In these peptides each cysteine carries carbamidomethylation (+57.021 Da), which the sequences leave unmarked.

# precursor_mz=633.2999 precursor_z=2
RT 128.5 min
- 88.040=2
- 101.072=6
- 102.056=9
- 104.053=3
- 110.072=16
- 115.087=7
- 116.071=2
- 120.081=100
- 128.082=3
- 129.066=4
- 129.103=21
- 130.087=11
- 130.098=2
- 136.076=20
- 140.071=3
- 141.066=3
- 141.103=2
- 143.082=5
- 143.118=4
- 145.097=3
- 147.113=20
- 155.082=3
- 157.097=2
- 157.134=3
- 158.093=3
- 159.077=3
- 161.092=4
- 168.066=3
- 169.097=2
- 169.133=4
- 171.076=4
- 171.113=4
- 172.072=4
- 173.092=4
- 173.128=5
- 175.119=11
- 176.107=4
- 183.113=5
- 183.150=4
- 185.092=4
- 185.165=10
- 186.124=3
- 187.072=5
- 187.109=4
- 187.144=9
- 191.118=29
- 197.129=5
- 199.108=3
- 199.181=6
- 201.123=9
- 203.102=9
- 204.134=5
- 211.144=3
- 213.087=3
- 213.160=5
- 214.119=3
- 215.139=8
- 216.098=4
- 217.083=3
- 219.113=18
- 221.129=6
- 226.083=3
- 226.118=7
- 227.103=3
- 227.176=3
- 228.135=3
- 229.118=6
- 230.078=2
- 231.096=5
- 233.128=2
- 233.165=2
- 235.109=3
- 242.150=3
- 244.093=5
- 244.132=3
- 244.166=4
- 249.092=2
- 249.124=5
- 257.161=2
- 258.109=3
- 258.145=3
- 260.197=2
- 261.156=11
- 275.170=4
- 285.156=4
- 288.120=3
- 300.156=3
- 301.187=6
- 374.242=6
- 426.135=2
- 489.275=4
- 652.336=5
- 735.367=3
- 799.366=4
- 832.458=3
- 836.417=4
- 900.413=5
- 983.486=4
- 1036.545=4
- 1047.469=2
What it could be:
1. FAFTM(+15.99)YDLNK (99%)
Elemental formula: C59H84N12O17S
Precursor error: +4.3 ppm
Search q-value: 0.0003
Protein's organism: Caenorhabditis elegans
Annotated peaks:
m/z 88.040: imm(D)
m/z 104.053: imm(M)
m/z 120.081: imm(F)
m/z 129.103: y1-H2O
m/z 130.087: y1-NH3
m/z 136.076: imm(Y)
m/z 147.113: y1
m/z 191.118: a2
m/z 219.113: b2
m/z 244.132: y2-NH3
m/z 261.156: y2
m/z 374.242: y3
m/z 426.135: int. M(+15.99)YD
m/z 652.336: y5
m/z 735.367: y6-CH4SO
m/z 799.366: y6
m/z 836.417: y7-CH4SO
m/z 900.413: y7
m/z 983.486: y8-CH4SO
Probably co-isolated: TEGFFDGLVGPK/2 at m/z 633.82, with b2 231.096, y2 244.166, b3 288.120, y3 301.187, y8 832.458, y10 1036.545

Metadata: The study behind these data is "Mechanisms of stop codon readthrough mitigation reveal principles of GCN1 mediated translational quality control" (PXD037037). Organisms in this study: Caenorhabditis elegans and Homo sapiens. Proteolytic enzyme: trypsin. Recorded with HCD fragmentation (instrument: Q Exactive HF).